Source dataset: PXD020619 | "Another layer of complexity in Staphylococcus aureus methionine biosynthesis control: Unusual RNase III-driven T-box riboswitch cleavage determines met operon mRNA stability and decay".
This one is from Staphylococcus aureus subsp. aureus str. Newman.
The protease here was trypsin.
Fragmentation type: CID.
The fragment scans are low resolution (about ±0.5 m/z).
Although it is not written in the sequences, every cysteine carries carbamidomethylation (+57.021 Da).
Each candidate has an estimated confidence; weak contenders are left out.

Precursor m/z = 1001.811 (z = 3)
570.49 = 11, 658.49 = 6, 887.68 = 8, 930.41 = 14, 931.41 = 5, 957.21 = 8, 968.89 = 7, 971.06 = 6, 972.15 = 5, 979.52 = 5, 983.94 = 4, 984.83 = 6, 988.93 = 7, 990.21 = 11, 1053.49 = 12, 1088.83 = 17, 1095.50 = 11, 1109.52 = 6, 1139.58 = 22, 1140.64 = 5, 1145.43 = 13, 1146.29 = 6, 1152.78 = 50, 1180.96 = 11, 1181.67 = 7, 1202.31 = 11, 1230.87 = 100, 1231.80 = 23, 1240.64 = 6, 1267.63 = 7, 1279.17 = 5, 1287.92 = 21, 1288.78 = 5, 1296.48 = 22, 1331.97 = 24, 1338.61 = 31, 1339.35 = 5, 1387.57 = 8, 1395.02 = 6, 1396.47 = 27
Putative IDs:
1. VLEAMGVDYIDESEVLTPADEEYHLR[+10.0083] - 90%
Mods: a heavy SILAC label on R26; Chemical formula: C125[13C]6H201N27[15N]4O47S; Share of listed intensity explained: 54%; Bond coverage: 11 of 25; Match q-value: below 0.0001; Source protein: Pyridoxal 5'-phosphate synthase subunit PdxS (pdxS, A6QEH1); Neutral mass: 3002.411 Da
Ions assigned: 1139.58 y9+, 570.49 y9++, 1240.64 y10+, 957.21 y16++, 1095.50 y18++, 1152.78 y19++, 1202.31 y20++, 1230.87 y21++, 1296.48 y22++, 1331.97 y23++, 1396.47 y24++, 968.89 y25+++, 1140.64 y9+ isotope